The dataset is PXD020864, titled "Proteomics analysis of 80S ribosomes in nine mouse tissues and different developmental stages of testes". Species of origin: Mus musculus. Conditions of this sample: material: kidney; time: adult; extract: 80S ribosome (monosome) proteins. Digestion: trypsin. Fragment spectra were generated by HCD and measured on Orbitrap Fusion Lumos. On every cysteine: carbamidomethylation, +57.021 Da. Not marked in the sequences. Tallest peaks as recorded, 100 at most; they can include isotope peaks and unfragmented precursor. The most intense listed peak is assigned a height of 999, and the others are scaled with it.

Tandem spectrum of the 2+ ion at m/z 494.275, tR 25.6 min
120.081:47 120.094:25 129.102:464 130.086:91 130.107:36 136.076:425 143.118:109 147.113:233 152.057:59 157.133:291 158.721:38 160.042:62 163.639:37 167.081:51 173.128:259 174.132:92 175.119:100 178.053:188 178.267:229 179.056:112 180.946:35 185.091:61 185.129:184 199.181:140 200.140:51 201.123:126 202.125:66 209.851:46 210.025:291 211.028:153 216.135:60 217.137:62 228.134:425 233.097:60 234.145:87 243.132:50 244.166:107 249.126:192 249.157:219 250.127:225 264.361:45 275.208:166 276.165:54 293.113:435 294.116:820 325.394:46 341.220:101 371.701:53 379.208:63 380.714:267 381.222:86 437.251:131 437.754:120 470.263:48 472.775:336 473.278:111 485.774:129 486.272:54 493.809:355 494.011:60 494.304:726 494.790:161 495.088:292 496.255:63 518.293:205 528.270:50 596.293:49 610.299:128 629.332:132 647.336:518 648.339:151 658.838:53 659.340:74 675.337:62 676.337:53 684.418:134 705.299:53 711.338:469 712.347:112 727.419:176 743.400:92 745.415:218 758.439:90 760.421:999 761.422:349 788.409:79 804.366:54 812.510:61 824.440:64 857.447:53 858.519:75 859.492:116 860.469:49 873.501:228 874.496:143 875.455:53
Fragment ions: y1+ = 147.113; y2+ = 275.208; y4+ = 518.293; y5+ = 647.336; y6+ = 760.421; y6++ = 380.714; y7+ = 873.501; y7++ = 437.251; b2+ = 228.134; b3+ = 341.220; b4+ = 470.263; y1-H2O+ = 129.102; y1-NH3+ = 130.086; y6-NH3+ = 743.400; a2+ = 200.140; y1-H2O+ isotope = 130.107; y7++ isotope = 437.754; y5+ isotope = 648.339; y6+ isotope = 761.422
Potential peptides:
1. (carb)-ALLENEKK - 85%
PTMs: carbamylation on the N-terminus
Elemental formula: C42H74N12O15
Calculated monoisotopic mass: 986.5397 Da
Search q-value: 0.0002
Source protein: Moesin (Msn, P26041)
Protein positions: 321-328
Neutral mass: 986.535 Da
Stretches of unproven order: N5-E6